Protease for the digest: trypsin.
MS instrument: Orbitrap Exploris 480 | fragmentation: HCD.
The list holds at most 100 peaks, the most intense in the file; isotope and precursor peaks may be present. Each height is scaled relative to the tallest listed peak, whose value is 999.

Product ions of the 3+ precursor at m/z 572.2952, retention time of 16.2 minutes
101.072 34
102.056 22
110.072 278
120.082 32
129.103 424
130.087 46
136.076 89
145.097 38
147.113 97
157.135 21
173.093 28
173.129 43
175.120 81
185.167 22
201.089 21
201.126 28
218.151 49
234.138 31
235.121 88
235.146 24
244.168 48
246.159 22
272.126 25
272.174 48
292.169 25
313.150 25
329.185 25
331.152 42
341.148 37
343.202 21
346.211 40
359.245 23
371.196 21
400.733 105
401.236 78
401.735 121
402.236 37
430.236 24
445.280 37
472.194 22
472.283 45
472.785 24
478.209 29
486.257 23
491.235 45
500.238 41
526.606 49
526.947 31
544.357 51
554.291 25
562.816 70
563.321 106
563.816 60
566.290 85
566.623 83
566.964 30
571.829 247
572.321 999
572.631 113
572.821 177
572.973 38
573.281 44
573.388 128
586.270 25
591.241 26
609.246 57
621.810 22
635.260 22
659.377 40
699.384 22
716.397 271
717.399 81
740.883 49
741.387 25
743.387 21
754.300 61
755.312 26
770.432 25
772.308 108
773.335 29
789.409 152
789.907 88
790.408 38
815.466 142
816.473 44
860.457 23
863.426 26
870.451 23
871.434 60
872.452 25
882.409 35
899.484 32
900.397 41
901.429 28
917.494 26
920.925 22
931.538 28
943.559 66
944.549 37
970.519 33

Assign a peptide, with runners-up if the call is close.
#1 HPNEMYKVGDVVQAK (confidence 99%)

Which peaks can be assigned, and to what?
147.11 (y1), 218.15 (y2), 346.21 (y3), 445.28 (y4), 544.36 (y5), 659.38 (y6), 716.40 (y7), 815.47 (y8), 943.56 (y9), 472.28 (y9++), 740.88 (y13++), 789.41 (y14++), 526.61 (y14+++), 235.12 (b2), 478.21 (b4), 609.25 (b5), 772.31 (b6), 900.40 (b7), 500.24 (b8++), 586.27 (b10++), 129.10 (y1-H2O), 130.09 (y1-NH3), 201.13 (y2-NH3), 329.19 (y3-NH3), 699.38 (y7-NH3), 331.15 (b3-H2O), 591.24 (b5-H2O), 754.30 (b6-H2O), 882.41 (b7-H2O), 491.24 (b8-H2O++), 566.29 (precursor-H2O+++), 272.13 (int(VGD)), 292.17 (int(YK)), 341.15 (int(PNE)), 371.20 (int(VGDV)), 101.07 (imm(Q)), 102.06 (imm(E)), 110.07 (imm(H)), 136.08 (imm(Y)), 472.79 (y9++ M+1), 566.62 (precursor-H2O+++ M+1), 717.40 (y7 M+1), 741.39 (y13++ M+1), 789.91 (y14++ M+1), 790.41 (y14++ M+2), 816.47 (y8 M+1)